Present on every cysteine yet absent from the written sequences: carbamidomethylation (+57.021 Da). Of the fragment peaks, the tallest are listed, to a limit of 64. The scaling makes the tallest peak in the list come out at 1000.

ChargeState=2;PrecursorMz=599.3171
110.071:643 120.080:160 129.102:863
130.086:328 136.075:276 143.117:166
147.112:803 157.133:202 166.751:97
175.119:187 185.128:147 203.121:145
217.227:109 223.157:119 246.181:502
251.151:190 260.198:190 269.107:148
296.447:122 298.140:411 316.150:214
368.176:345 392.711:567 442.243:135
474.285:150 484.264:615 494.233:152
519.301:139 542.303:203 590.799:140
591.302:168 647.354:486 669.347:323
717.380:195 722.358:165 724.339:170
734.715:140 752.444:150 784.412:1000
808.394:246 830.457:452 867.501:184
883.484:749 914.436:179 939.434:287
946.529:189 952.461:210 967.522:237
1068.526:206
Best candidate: VMHLQDVEVK 99%
Chemical formula: C52H88N14O16S
Calculated mass: 1196.6223 Da
Precursor mass error: -2.2 ppm
Explained intensity: 43%
Protein: E3 ubiquitin-protein ligase TRIM4 (TRIM4, Q9C037)
Location: 174-183
Organism: Homo sapiens
Interpreted peaks: 110.071 [imm(H)], 129.102 [y1-H2O], 130.086 [y1-NH3], 147.112 [y1], 203.121 [a2], 246.181 [y2], 368.176 [b3], 474.285 [y4], 484.264 [y8²⁺], 494.233 [int HLQD], 590.799 [p-NH3²⁺], 591.302 [b5-H2O], 717.380 [y6], 724.339 [b6], 830.457 [y7], 952.461 [b8], 967.522 [y8]

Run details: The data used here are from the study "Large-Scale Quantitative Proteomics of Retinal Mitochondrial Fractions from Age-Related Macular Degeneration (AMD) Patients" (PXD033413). Derived from Homo sapiens. Recorded for this sample: material: retinal pigment epithelium, organelle-enriched fraction; clinical group: no AMD (Minnesota Grading System stage 1). The proteins were cleaved with trypsin. For these measurements the instrument was Orbitrap Fusion Lumos.